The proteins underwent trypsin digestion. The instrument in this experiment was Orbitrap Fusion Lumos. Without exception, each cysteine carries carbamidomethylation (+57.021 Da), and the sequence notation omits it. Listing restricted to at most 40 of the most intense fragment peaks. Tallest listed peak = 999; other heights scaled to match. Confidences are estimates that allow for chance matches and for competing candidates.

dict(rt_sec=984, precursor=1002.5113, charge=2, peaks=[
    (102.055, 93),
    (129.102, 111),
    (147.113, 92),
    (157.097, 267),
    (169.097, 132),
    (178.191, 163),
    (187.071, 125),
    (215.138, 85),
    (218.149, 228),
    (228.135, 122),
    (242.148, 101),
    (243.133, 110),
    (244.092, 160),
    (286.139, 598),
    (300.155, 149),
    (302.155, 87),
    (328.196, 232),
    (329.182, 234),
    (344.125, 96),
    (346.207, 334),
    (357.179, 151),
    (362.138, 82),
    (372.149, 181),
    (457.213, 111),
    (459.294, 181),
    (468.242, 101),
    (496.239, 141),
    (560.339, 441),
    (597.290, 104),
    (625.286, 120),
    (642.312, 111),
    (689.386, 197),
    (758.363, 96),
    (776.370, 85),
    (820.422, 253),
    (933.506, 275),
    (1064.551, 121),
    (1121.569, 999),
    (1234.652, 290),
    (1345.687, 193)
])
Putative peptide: VGELNEQLGMLMETIQAK, 0.99
Molecular formula: C85H146N22O29S2
Monoisotopic mass: 2003.0067 Da
Bond coverage: 14 of 17
Stretches of unproven order: V1-G2, L4-E6
Peak labels:
147.113 → y1
218.149 → y2
346.207 → y3
459.294 → y4
560.339 → y5
689.386 → y6
820.422 → y7
933.506 → y8
1064.551 → y9
1121.569 → y10
1234.652 → y11
157.097 → b2
286.139 → b3
642.312 → b6
328.196 → y3-H2O
329.182 → y3-NH3
1345.687 → y12-NH3
496.239 → b5-NH3
625.286 → b6-NH3
129.102 → a2
187.071 → int. GE
215.138 → int. TI
228.135 → int. LN
242.148 → int. QL
243.133 → int. EL
244.092 → int. NE
300.155 → int. GEL
302.155 → int. LGM
344.125 → int. MET-H2O
357.179 → int. ELN
362.138 → int. MET
372.149 → int. NEQ
102.055 → imm E